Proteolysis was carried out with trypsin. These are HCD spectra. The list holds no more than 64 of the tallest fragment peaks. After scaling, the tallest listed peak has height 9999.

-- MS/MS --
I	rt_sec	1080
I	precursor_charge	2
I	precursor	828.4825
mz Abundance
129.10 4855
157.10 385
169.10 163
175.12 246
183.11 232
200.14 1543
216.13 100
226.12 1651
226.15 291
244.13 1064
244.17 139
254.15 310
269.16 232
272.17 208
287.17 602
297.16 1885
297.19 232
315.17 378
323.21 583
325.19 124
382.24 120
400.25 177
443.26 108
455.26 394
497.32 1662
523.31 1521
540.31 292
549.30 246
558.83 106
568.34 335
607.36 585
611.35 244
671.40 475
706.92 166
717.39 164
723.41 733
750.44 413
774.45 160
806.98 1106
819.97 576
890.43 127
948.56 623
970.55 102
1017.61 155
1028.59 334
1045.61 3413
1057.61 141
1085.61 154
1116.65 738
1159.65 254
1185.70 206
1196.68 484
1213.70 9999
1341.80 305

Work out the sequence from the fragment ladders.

The 2+ precursor at m/z 828.4825 corresponds to a neutral mass of 1654.950 Da.

From the C-terminus, the y series, with water plus one proton (19.018) as its origin:
y1 175.12: +156.10 = R
y2 272.17: +97.05 = P
y4 497.32: +225.15 = a gap, perhaps K + P
y6 723.41: +226.09 = a gap, perhaps E + P
y8 948.56: +225.15 = a gap, perhaps K + P
y9 1045.61: +97.05 = P
y10 1116.65: +71.04 = A
y11 1213.70: +97.05 = P
y12 1341.80: +128.10 = K
Remainder from the last y ion to MH+: 314.16 = a gap, perhaps K + W, or Q + W

b series, read from the N-terminus, starting from a proton (1.007):
b 157.10: +156.09 = a gap, perhaps R, or G + V
b 244.13: +87.03 = S
b 315.17: +71.04 = A
b 443.26: +128.09 = K
b 540.31: +97.05 = P
b 611.35: +71.04 = A
b 1159.65: +548.30 = unidentified residues

Partial sequence: <156.09>SAKPAP<225.15><226.09><225.15>PR.

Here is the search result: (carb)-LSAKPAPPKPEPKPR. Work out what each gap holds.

The gap of 156.09 is (carb)-L, calculated 156.090.
The gap of 225.15 is PK, calculated 225.148.
The gap of 226.09 is PE, calculated 226.095.
The gap of 225.15 is PK, calculated 225.148.
The peptide's calculated mass is 1654.952 Da.

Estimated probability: 0.99
Assignments:
- y1 +R, 175.12
- y2 +P, 272.17
- y4 +PK, 497.32
- y6 +PE, 723.41
- y8 +PK, 948.56
- y9 +P, 1045.61
- y9++, 523.31
- y10 +A, 1116.65
- y10++, 558.83
- y11 +P, 1213.70
- y11++, 607.36
- y12 +K, 1341.80
- y12++, 671.40
- y13++ +A, 706.92
- y14++ +S, 750.44
- b1 +(carb)-L, 157.10
- b2 +S, 244.13
- b3 +A, 315.17
- b4 +K, 443.26
- b5 +P, 540.31
- b6 +A, 611.35
- b11, 1159.65
- y9-NH3, 1028.59
- y11-NH3, 1196.68
- b2-H2O, 226.12
- b3-H2O, 297.16
- a1, 129.10
- a2, 216.13
- a3, 287.17
- precursor-NH3++, 819.97
- internal PA, 169.10
- internal AK, 200.14
- internal KP, 226.15
- internal AKP, 297.19
- internal PPK, 323.21
- internal PPKPE, 549.30